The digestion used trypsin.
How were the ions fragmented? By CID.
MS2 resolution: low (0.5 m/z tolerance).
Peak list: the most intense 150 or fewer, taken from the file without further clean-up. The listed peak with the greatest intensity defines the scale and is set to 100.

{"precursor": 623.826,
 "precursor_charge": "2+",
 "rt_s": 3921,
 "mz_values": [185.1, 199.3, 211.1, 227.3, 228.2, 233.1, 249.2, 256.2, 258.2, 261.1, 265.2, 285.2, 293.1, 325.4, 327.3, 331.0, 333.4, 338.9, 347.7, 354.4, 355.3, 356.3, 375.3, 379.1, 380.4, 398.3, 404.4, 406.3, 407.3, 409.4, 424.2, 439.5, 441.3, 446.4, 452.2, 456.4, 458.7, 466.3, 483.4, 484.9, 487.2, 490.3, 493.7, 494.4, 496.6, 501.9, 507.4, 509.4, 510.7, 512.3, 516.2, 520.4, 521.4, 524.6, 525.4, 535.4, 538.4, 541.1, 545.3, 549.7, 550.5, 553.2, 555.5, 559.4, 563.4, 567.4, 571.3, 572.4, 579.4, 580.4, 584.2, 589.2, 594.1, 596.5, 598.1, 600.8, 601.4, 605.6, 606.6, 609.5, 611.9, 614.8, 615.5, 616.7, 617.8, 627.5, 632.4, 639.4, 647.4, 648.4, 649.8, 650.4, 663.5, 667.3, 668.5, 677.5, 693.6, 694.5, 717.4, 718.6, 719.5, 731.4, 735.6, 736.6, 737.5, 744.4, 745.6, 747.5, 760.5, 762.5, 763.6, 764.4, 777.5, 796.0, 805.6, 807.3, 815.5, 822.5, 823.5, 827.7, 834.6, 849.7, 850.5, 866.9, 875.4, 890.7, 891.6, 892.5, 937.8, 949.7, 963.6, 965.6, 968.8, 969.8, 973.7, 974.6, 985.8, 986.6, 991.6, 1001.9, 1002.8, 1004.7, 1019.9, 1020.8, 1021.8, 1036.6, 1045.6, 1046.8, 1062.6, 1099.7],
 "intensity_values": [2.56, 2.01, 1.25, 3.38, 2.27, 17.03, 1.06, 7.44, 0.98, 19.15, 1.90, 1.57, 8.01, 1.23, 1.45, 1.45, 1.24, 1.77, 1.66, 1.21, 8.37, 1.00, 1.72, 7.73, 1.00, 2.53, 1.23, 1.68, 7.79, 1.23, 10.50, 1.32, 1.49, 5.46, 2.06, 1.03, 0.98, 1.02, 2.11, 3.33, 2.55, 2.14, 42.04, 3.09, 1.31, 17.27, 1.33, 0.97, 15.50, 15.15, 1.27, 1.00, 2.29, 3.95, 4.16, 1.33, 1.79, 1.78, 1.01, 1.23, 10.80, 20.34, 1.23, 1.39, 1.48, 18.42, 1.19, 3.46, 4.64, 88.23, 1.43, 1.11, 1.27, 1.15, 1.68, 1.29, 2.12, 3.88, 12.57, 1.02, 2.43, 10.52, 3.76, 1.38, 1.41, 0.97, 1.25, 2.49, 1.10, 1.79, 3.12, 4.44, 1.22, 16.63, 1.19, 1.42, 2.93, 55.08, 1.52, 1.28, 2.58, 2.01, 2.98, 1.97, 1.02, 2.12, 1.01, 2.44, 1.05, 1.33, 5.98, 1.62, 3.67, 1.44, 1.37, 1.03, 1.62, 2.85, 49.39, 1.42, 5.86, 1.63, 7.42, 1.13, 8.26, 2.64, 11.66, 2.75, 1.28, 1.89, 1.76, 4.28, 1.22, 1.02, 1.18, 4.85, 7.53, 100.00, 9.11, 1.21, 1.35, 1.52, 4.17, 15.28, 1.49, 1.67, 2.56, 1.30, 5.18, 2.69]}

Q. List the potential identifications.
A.
* FLYENPQVAR[+10.0083] (0.99)

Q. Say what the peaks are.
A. y1 +R[+10.0083] (185.1), y2 +A (256.2), y3 +V (355.3), y4 +Q (483.4), y5 +P (580.4), y6 +N (694.5), y7 +E (823.5), y8 +Y (986.6), y8 2+ (493.7), y9 +L (1099.7), y9 2+ (550.5), b2 +FL (261.1), b3 +Y (424.2), b4 +E (553.2), b5 +N (667.3), b8 +PQV (991.6), b9 +A (1062.6), b5-NH3 (650.4), b6-NH3 (747.5), b7-NH3 (875.4), b9-NH3 (1045.6), a2 (233.1), a5 (639.4), p-H2O 2+ (614.8), y3 iso1 (356.3), b5 iso1 (668.5)

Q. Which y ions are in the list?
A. y1, y2, y3, y4, y5, y6, y7, y8 and y9.